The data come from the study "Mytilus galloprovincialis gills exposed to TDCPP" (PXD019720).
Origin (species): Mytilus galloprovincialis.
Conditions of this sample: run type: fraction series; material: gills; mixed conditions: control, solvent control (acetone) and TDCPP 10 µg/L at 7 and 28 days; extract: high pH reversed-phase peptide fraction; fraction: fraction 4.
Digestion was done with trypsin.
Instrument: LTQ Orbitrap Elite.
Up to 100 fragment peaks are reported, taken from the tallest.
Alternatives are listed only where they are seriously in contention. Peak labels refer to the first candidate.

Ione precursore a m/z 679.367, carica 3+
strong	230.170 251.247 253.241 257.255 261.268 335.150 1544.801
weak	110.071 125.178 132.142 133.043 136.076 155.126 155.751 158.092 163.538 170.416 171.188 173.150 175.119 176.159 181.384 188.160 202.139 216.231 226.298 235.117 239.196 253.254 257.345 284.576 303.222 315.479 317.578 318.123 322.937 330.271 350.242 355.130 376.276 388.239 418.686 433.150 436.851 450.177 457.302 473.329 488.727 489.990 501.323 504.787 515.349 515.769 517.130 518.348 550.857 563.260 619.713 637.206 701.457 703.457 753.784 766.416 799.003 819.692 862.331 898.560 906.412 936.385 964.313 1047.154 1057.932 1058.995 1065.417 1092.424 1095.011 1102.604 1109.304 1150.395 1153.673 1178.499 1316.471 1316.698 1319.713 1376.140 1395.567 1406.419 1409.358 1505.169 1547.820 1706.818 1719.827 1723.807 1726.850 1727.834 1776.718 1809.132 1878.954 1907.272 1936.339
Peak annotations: C(cam) immonium (133.043) | y1-NH3 (158.092) | y1 (175.119) | whole tag (230.170) | a1 (303.222) | y2-NH3 (318.123) | y2 (335.150) | b2 (388.239) | y3-NH3 (433.150) | y3 (450.177) | a3 (473.329) | b3 (501.323) | b6++ (550.857) | y4 (563.260) | y7-NH3 (862.331) | y8 (936.385) | y9 (1065.417) | y10 (1178.499)
Top hit: (tmt)-TGLK(tmt)LEGNSDIDC(cam)R - 99%
Calculated monoisotopic mass: 2035.0774 Da | Source protein: Uncharacterized protein (MGAL_10B039392, A0A8B6ENM9) | Location: 524-537 | Protein's organism: Mytilus galloprovincialis | Neutral mass: 2035.079 Da | Order not shown by the fragments: T1-G2, G7-D10